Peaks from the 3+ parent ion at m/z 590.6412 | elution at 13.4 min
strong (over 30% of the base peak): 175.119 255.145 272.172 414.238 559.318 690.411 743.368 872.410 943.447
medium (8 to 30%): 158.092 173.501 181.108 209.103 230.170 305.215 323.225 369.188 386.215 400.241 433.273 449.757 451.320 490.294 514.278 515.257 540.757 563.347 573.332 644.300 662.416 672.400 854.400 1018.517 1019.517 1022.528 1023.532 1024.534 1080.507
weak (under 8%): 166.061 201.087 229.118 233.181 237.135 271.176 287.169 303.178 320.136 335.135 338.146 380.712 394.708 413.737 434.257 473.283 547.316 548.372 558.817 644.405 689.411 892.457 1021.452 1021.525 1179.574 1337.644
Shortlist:
#1 (+304.21)-QGTVHAEVEENPR - confident
Mods: a TMTpro tag on the N-terminus
Share of listed intensity explained: 72%
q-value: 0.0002
Organism: Rattus norvegicus
Residues the ladder does not order: none
What each peak is: 158.092 -> y1-NH3; 175.119 -> y1; 181.108 -> int HA-CO; 201.087 -> int AE; 209.103 -> int HA; 229.118 -> int EV; 237.135 -> int VH; 255.145 -> y2-NH3; 272.172 -> y2; 305.215 -> cleaved tag; 320.136 -> int HAE-H2O; 338.146 -> int HAE; 369.188 -> y3-NH3; 386.215 -> y3; 414.238 -> b5²⁺; 433.273 -> b1; 449.757 -> b6²⁺; 490.294 -> b2; 514.278 -> b7²⁺; 515.257 -> y4; 540.757 -> y9²⁺; 563.347 -> a3; 573.332 -> b3-H2O; 644.300 -> y5; 662.416 -> a4; 672.400 -> b4-H2O; 690.411 -> b4; 743.368 -> y6; 854.400 -> y7-H2O; 872.410 -> y7; 943.447 -> y8; 1080.507 -> y9; 1179.574 -> y10; 1337.644 -> y12

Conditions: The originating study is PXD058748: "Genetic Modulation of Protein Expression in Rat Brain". Taxon: Rattus norvegicus. Whole brain lysed in urea, Lys-C and trypsin digestion, 11-plex or 16-plex TMT labelling, offline basic reversed-phase fractionation, acidic LC-MS/MS on Orbitrap Fusion. Conditions of this sample: material: whole brain. The peptides come from proteins digested with trypsin. Fragment spectra were generated by HCD and measured on Orbitrap Fusion.